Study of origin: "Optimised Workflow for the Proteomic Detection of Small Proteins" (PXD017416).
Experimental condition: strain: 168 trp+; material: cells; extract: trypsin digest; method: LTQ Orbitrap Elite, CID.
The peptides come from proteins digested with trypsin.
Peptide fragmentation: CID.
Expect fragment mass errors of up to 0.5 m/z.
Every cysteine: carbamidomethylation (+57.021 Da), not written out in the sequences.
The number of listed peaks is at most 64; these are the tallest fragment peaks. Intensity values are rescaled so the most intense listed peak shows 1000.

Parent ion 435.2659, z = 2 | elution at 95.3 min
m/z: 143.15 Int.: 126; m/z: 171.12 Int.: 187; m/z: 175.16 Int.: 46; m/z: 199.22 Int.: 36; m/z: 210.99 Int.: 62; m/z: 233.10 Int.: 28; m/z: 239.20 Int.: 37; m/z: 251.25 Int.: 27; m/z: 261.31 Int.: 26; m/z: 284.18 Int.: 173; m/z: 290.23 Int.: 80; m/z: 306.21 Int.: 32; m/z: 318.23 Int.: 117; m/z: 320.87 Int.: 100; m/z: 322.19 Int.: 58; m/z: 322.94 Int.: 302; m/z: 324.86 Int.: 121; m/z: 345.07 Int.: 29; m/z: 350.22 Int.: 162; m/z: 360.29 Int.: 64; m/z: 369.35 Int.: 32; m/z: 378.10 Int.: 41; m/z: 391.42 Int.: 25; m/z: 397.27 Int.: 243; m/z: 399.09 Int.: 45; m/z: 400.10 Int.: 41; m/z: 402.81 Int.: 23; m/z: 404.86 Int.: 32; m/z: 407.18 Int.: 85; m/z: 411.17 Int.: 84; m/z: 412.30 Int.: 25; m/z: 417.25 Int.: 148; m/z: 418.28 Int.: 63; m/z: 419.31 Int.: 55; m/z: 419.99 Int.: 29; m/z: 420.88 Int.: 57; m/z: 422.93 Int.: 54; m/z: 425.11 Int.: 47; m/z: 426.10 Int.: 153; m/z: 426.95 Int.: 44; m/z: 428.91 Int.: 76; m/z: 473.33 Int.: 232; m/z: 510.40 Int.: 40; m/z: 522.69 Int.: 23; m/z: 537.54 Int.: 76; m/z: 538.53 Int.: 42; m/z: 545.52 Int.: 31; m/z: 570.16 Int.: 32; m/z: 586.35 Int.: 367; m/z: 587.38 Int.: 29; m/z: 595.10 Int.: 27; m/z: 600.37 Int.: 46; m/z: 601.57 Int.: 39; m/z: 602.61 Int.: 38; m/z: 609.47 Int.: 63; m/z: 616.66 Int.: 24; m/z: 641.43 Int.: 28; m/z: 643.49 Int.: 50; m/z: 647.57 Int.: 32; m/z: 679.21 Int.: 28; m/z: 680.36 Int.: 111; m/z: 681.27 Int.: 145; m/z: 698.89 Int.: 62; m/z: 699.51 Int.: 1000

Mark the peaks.
360.29 y3+ +HGF
473.33 y4+ +L
586.35 y5+ +L
699.51 y6+ +L
350.22 y6++
171.12 b2+ +AV
284.18 b3+ +L
397.27 b4+ +L
510.40 b5+ +L
143.15 a2+
426.10 prec-H2O++
587.38 y5+ M+1

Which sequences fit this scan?
AVLLLHGF
Certainty: confident, 99%

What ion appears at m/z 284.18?
m/z 284.18 represents b3+, namely the first 3 residues (AVL), charge 1+.

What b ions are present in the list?
b2, b3, b4 and b5.

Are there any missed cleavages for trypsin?
No site was missed.

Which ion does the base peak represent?
At m/z 699.51 the ion is y6+, which denotes the last 6 residues (LLLHGF), charge 1+.